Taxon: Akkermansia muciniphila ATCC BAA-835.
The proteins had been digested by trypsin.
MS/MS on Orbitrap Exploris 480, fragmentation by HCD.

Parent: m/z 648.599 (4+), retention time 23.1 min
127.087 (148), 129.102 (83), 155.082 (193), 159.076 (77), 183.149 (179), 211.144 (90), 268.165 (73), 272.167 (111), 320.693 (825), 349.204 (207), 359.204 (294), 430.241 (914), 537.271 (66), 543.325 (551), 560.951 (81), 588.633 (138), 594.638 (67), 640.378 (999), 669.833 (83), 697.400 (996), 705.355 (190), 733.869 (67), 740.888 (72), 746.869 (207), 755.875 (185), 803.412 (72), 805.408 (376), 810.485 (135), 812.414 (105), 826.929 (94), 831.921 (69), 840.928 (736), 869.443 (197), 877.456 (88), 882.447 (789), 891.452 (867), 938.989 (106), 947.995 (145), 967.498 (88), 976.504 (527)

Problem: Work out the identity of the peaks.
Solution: 359.204 [y_3+ +SPR], 430.241 [y_4+ +A], 543.325 [y_5+ +L], 640.378 [y_6+ +P], 320.693 [y_6++], 697.400 [y_7+ +G], 349.204 [y_7++], 810.485 [y_8+ +L], 159.076 [b_2+ +SA], 740.888 [b_13++], 805.408 [b_14++ +E], 537.271 [b_14+++], 840.928 [b_15++ +A], 560.951 [b_15+++], 891.452 [b_16++ +T], 594.638 [b_16+++], 947.995 [b_17++ +L], 976.504 [b_18++ +G], 831.921 [b_15-H2O++], 882.447 [b_16-H2O++], 938.989 [b_17-H2O++], 967.498 [b_18-H2O++], 127.087 [internal-GP-CO], 155.082 [internal-GP], 183.149 [internal-LP-CO], 211.144 [internal-LP], 268.165 [internal-LGP]

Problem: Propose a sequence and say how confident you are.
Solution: SALPHNKTQRFEAEATLGPLASPR (secure, 99%)